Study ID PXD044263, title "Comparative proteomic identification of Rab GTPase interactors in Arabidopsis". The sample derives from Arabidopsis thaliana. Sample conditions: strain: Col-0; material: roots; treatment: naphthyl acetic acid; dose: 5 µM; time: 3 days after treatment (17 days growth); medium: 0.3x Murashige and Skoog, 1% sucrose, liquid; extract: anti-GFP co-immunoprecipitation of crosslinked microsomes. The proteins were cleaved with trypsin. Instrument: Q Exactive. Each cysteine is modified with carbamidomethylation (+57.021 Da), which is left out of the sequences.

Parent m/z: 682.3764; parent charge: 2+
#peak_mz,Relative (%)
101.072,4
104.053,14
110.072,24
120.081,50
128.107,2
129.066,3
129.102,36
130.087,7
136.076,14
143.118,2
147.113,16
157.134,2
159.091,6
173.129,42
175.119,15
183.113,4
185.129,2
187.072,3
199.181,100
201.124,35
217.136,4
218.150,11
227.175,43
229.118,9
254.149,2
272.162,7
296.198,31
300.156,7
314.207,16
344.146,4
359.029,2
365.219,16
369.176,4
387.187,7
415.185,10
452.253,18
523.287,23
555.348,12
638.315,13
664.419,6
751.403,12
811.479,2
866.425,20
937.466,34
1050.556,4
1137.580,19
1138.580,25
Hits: {"LLSLADLDASFAK": 0.99}
Elemental formula: C62H102N14O20 | Intensity explained: 79% | Cleavages seen: 11 of 12 | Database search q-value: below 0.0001 | From protein: ABC transporter I family member 17 (ABCI17, Q9C9W0) | Residues: 142-154 | Protein's organism: Arabidopsis thaliana | Order taken from the database: none
Labelled peaks:
ion	m/z
imm(F)	120.081
y1-H2O	129.102
y1-NH3	130.087
y1	147.113
internal-LA-CO	157.134
internal-LA	185.129
internal-AD	187.072
a2	199.181
y2-NH3	201.124
y2	218.150
b2	227.175
internal-DL	229.118
internal-SLA-H2O	254.149
internal-SLA	272.162
b3-H2O	296.198
internal-LAD	300.156
b3	314.207
internal-DLD	344.146
y3	365.219
internal-SLAD	387.187
internal-ADLD	415.185
y4	452.253
y5	523.287
y6	638.315
y7	751.403
y8	866.425
y9	937.466
y10	1050.556
y11	1137.580
y11 M+1	1138.580